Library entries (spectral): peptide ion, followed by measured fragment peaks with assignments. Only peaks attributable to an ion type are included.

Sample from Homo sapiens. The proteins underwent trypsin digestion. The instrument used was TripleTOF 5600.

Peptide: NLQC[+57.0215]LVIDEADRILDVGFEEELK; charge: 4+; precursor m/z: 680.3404
86.095 43 immonium L/I
120.080 39 immonium F
200.141 17 a2
260.198 19 y2
356.186 17 b3
371.227 15 y3-H2O
406.162 14 internal FEE
516.223 32 b4
518.275 22 y4
612.278 16 b5-NH3
629.302 34 b5
629.326 22 y5-H2O
647.325 37 y5
728.369 24 b6
781.916 17 y13++
817.423 31 y14++
851.402 100 y7
881.945 17 y15++
884.936 16 b15++
939.453 26 y16++
950.481 32 y8
996.010 22 y17++
996.514 30 y17++ isotope
1065.491 30 y9
Probability: 0.99